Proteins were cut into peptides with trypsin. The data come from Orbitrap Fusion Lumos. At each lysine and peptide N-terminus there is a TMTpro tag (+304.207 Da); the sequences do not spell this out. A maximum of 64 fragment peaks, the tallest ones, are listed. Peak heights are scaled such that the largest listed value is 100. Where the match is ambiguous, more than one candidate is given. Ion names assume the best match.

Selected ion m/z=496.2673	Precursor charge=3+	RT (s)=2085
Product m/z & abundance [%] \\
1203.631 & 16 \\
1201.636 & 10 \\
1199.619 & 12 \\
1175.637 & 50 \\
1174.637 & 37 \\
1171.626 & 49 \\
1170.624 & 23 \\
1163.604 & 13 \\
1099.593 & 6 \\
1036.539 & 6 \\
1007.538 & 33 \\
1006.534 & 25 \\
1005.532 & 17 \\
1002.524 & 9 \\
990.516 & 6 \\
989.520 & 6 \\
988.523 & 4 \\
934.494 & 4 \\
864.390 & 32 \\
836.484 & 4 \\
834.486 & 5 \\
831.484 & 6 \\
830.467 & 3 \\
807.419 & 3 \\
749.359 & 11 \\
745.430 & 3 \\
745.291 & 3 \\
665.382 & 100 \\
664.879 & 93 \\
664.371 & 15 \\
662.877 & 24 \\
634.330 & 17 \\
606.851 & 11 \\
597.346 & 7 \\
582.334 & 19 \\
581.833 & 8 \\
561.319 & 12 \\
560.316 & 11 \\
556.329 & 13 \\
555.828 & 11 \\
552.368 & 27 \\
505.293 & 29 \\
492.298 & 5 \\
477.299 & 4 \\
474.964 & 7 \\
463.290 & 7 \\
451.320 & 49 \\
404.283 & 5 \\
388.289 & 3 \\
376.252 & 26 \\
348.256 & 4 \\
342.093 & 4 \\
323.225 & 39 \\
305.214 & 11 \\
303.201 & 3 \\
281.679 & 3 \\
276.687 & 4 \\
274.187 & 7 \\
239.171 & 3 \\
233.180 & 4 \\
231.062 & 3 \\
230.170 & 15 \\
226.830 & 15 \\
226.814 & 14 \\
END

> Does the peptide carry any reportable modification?
No, nothing to report.

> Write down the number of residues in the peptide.
8 amino acid residues.

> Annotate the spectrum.
451.320	y1 +K
552.368	y2 +T
276.687	y2^2
376.252	b1 +A
505.293	b2 +E
634.330	b3 +E
749.359	b4 +D
864.390	b5 +D
303.201	y3-H2O^2
348.256	a1
477.299	a2
305.214	cleaved tag

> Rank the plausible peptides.
1. AEEDDATK (confidence 99%)

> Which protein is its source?
Fimbrial assembly protein (pilQ, Q6MPI6), residues 390 to 397.